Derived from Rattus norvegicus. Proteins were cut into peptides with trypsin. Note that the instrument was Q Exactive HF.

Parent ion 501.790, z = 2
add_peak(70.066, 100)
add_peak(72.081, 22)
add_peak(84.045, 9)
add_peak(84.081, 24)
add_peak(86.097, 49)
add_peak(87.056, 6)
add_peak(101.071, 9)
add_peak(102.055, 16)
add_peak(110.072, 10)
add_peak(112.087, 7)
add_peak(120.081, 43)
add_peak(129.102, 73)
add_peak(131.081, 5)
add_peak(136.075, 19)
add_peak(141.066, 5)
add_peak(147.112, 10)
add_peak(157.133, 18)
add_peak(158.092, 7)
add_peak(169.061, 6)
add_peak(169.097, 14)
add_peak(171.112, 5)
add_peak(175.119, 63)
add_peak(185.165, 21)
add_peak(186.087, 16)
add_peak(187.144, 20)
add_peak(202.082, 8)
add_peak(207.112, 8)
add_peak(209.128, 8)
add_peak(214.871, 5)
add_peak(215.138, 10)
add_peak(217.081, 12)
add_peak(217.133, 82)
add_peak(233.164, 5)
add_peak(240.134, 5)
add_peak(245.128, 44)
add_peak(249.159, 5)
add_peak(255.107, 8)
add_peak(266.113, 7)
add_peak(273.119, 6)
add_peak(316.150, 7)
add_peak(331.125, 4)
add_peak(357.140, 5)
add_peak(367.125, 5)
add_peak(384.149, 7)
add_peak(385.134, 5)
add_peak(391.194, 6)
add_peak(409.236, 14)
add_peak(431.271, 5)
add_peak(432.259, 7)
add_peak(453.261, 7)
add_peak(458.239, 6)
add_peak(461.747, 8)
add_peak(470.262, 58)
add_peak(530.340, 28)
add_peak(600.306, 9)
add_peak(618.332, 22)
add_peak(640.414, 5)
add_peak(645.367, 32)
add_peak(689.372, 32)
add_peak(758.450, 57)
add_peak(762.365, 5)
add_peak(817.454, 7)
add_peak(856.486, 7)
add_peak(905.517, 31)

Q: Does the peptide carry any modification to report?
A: No, none to report.

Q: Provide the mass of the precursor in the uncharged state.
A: Result 1001.565 Da; calc: (m/z − 1.00728) × 2.

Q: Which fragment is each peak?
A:
175.119,y1 +R
431.271,y3 +QK
530.340,y4 +V
645.367,y5 +D
758.450,y6 +L
905.517,y7 +F
453.261,y7^2
245.128,b2 +PF
158.092,y1-17
217.133,a2
70.066,immonium P
72.081,immonium V
84.045,immonium Q-17
84.081,immonium K-17
86.097,immonium L/I
101.071,immonium Q
112.087,immonium R-17
120.081,immonium F

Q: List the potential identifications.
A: PFLDVQKR (near certain, 99%)